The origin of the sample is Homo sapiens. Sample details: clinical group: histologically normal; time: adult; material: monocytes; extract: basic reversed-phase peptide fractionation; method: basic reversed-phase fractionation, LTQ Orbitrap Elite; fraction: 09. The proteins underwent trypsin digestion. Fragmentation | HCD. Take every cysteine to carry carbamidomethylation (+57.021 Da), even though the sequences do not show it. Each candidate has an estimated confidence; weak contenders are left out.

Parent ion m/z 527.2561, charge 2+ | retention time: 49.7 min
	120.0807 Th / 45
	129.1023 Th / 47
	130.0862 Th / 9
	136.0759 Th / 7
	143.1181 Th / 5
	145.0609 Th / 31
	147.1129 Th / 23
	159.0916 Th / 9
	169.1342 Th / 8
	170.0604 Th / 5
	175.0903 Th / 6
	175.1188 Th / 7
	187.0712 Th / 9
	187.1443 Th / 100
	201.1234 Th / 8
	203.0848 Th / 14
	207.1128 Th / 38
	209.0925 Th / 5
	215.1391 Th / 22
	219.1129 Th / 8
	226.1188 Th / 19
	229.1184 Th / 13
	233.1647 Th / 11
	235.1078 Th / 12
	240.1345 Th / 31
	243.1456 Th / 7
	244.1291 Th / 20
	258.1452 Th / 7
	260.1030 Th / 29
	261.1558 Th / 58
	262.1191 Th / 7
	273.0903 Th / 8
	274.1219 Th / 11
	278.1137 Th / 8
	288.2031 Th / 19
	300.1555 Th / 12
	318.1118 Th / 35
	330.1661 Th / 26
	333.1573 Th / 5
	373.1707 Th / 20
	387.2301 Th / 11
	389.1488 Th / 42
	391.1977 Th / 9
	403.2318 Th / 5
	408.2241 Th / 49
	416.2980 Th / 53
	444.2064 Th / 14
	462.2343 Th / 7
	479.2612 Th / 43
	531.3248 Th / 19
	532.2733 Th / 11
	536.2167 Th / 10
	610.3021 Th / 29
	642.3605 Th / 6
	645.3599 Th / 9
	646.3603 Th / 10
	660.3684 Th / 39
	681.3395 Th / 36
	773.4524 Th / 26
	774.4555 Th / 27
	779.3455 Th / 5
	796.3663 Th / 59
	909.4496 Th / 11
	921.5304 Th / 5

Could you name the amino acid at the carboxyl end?
Lysine [K].

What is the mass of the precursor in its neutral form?
Computed: 1052.498 Da. Method: (m/z − 1.00728) × 2.

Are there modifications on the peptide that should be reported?
Yep: carbamylation on the N-terminus.

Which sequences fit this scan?
(+43.01)-TLDAMAFNK
P(correct): 0.99
Not ruled out: n/a

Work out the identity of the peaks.
* 147.1129 = y1
* 261.1558 = y2
* 408.2241 = y3
* 479.2612 = y4
* 240.1345 = y4^2
* 610.3021 = y5
* 681.3395 = y6
* 796.3663 = y7
* 909.4496 = y8
* 145.0609 = b1
* 258.1452 = b2
* 373.1707 = b3
* 444.2064 = b4
* 129.1023 = y1-H2O
* 130.0862 = y1-NH3
* 243.1456 = y2-H2O
* 244.1291 = y2-NH3
* 391.1977 = y3-NH3
* 462.2343 = y4-NH3
* 779.3455 = y7-NH3
* 274.1219 = internal AMA
* 300.1555 = internal LDA
* 318.1118 = internal DAM
* 333.1573 = internal AFN
* 389.1488 = internal DAMA
* 120.0807 = imm F

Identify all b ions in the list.
b1, b2, b3 and b4.

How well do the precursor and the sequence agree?
m/z (calc) = 527.2553; error = +1.5 ppm.